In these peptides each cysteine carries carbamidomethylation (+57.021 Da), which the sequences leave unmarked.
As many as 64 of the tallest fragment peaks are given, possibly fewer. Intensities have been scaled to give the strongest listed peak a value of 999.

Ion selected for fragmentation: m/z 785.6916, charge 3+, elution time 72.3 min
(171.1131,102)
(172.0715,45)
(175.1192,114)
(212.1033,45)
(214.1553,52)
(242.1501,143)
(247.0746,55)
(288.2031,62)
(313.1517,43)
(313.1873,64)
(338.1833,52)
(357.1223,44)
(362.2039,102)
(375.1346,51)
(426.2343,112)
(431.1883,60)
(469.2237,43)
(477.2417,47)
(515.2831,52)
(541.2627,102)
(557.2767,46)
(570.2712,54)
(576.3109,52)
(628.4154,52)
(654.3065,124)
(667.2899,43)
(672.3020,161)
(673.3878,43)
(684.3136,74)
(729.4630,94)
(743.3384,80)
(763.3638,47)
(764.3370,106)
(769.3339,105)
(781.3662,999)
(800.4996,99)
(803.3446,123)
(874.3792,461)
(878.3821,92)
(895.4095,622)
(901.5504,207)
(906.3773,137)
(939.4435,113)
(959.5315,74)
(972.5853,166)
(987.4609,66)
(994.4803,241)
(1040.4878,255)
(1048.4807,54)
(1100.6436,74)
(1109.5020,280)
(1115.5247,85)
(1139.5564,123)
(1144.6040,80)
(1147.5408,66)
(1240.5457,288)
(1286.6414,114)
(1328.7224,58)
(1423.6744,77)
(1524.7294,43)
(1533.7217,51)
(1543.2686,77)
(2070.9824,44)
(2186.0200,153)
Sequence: MPSLQDMALQMDVNPNTMYR
Confidence in the match: confident
Modifications: none
Elemental formula: C98H159N27O32S4
Precursor mass error: +0.1 ppm
Cleavages seen: 15 of 19
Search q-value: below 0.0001
From protein: GntR family transcriptional regulator (FUT82_10530, A0A0B7GU03)
Annotation:
- 175.1192: y1+
- 212.1033: int(NP)
- 214.1553: int(LQ-CO)
- 242.1501: int(LQ)
- 247.0746: int(DM)
- 313.1517: int(PNT)
- 313.1873: int(ALQ)
- 338.1833: y2+
- 375.1346: int(QDM)
- 426.2343: int(PSLQ)
- 469.2237: y3+
- 541.2627: int(PSLQD)
- 557.2767: b5+
- 570.2712: y4+
- 667.2899: y5-NH3+
- 672.3020: b6+
- 684.3136: y5+
- 763.3638: y6-H2O+
- 764.3370: y6-NH3+
- 781.3662: y6+
- 803.3446: b7+
- 874.3792: b8+
- 878.3821: y7-NH3+
- 895.4095: y7+
- 987.4609: b9+
- 994.4803: y8+
- 1109.5020: y9+
- 1115.5247: b10+
- 1240.5457: y10+
Likely also present: GIDGTELFTHFVTGIDYESQK (3+), giving b2+ 171.1131, y3+ 362.2039, y5+ 654.3065, y6+ 769.3339, y8+ 939.4435, y9+ 1040.4878, y10+ 1139.5564, y13+ 1524.7294

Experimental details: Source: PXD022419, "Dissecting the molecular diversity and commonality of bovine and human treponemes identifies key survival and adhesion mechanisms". Conditions of this sample: organism: Treponema phagedenis; material: cell pellet. The protease here was trypsin. Mass spectrometer used: Q Exactive.